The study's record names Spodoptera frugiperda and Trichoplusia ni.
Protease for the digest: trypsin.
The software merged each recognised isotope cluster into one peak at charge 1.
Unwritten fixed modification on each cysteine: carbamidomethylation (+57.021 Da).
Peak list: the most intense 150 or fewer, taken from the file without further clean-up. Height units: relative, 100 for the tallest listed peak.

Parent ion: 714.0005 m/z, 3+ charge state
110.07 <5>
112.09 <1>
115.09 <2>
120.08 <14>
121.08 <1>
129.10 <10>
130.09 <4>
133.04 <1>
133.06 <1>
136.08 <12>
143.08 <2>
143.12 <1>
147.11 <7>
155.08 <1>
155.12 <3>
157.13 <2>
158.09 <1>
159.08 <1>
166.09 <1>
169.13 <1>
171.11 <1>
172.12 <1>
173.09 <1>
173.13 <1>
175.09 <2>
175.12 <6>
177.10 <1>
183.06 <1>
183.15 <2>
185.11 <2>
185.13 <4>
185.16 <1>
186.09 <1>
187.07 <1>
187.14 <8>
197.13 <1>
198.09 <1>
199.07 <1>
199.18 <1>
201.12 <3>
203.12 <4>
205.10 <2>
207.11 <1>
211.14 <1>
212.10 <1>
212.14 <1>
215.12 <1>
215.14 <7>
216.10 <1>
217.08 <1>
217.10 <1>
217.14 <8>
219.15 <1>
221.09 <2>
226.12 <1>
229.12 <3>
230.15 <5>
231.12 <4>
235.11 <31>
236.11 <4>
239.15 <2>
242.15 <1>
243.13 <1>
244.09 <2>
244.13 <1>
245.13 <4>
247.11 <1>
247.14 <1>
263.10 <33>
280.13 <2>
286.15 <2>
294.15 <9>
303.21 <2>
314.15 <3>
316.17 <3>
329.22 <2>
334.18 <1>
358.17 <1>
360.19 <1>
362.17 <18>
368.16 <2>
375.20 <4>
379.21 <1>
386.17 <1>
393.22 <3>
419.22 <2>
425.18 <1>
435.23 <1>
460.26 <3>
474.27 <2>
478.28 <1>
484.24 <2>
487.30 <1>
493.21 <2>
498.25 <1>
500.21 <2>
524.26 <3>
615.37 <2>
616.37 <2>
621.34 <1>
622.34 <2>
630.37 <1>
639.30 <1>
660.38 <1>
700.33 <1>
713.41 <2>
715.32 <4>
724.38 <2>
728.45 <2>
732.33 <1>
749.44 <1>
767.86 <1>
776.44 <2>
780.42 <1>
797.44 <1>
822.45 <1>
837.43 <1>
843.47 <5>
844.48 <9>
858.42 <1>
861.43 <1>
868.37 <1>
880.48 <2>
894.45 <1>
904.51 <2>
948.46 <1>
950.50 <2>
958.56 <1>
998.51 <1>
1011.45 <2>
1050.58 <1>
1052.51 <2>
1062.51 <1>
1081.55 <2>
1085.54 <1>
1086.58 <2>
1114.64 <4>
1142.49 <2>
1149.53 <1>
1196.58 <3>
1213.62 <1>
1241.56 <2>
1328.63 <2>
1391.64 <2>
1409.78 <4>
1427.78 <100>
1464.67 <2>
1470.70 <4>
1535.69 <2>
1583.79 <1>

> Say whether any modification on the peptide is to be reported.
Yes, the following: oxidation on M18.

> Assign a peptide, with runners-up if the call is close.
DFVMIAADQSNSHSIMVM[Oxidation]K, probability 98%

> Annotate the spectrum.
  147.11 y1+
  294.15 y2+
  393.22 y3+
  524.26 y4+
  724.38 y6+
  861.43 y7+
  948.46 y8+
  1062.51 y9+
  1149.53 y10+
  639.30 y11++
  732.33 y13++
  767.86 y14++
  263.10 b2+
  362.17 b3+
  493.21 b4+
  129.10 y1-H2O+
  130.09 y1-NH3+
  230.15 y2-CH4SO+
  329.22 y3-CH4SO+
  460.26 y4-CH4SO+
  660.38 y6-CH4SO+
  797.44 y7-CH4SO+
  998.51 y9-CH4SO+
  1085.54 y10-CH4SO+
  1213.62 y11-CH4SO+
  1328.63 y12-CH4SO+
  700.33 y13-CH4SO++
  1470.70 y14-CH4SO+
  1583.79 y15-CH4SO+
  235.11 a2+
  334.18 a3+
  316.17 MIA internal
  386.17 AADQ internal
  110.07 immonium H
  120.08 immonium F
  121.08 immonium F isotope
  236.11 a2+ isotope